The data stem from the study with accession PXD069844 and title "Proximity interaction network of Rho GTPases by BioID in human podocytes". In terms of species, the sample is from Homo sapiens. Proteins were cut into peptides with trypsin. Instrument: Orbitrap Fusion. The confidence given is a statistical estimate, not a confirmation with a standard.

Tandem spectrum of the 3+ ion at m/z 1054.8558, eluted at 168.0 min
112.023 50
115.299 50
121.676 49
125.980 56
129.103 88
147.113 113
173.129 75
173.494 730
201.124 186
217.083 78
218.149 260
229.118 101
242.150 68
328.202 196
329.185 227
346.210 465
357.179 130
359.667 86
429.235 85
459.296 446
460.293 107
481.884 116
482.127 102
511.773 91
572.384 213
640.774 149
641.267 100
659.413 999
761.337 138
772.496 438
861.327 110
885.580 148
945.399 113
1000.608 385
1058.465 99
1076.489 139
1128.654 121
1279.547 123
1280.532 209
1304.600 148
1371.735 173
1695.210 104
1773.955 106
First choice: LSDS[Formyl]TTGADSLLDISSEADQQDLLSLLQAK, very low, 20%; else LS[Formyl]DSTTGADSLLDISSEADQQDLLSLLQAK, very low, 20%; else [Formyl]-LSDSTTGADSLLDISSEADQQDLLSLLQAK, very low, 15%; else LSDST[Formyl]TGADSLLDISSEADQQDLLSLLQAK, very low, 10%; else none of these, very low, 35%
These differ only in where the modification sits.
Fragment ions (best match): 659.413 y6+ | 346.210 y3+ | 459.296 y4+ | 772.496 y7+ | 1000.608 y9+ | 218.149 y2+ | 329.185 y3-NH3+ | 572.384 y5+ | 328.202 y3-H2O+ | 201.124 b2+ | 1371.735 y12+ | 885.580 y8+ | 1304.600 b13+ | 1076.489 b11+ | 761.337 b8+ | 357.179 internal QDL | 1128.654 y10+ | 147.113 y1+ | 229.118 internal LD | 1058.465 b11-H2O+ | 129.103 y1-H2O+ | 429.235 internal DSLL | 217.083 internal S[Formyl]T | 173.129 a2+ | 242.150 internal LQ